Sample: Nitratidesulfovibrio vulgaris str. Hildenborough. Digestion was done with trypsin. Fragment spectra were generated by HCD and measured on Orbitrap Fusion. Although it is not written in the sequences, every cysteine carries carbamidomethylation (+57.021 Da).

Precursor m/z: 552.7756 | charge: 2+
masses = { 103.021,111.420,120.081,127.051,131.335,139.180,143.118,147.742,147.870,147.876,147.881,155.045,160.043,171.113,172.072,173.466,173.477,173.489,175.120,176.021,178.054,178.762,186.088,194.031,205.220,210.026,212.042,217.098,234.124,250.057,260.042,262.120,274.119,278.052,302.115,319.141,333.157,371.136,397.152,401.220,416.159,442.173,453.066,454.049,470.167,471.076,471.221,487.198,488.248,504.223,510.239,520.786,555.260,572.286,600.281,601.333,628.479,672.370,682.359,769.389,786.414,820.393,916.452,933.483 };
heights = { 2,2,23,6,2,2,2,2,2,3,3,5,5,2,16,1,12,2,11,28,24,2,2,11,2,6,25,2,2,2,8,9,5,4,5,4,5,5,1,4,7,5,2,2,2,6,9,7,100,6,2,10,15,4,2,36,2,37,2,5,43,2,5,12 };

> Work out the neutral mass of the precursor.
1103.537 Da. Working: subtract the proton mass 1.00728 from the m/z, then multiply by 2.

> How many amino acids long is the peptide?
The peptide has 10 residues.

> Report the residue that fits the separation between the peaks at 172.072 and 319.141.
A gap of 147.069 fits phenylalanine (F), residue mass 147.068.

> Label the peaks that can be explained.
[(175.120, "y1 +R"), (488.248, "y4 +PSE"), (601.333, "y5 +L"), (672.370, "y6 +A"), (786.414, "y7 +N"), (933.483, "y8 +F"), (172.072, "b2 +GN"), (319.141, "b3 +F"), (504.223, "b5 +NA"), (471.221, "y4-NH3"), (769.389, "y7-NH3"), (916.452, "y8-NH3"), (155.045, "b2-NH3"), (302.115, "b3-NH3"), (416.159, "b4-NH3"), (487.198, "b5-NH3"), (600.281, "b6-NH3"), (186.088, "int NA"), (234.124, "int NF-CO"), (262.120, "int NF"), (333.157, "int FNA"), (120.081, "imm(F)")]

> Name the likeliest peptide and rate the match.
GNFNALPSER [99%]

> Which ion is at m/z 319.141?
The annotation at m/z 319.141 is b3, which stands for the first 3 residues (GNF), charge 1+.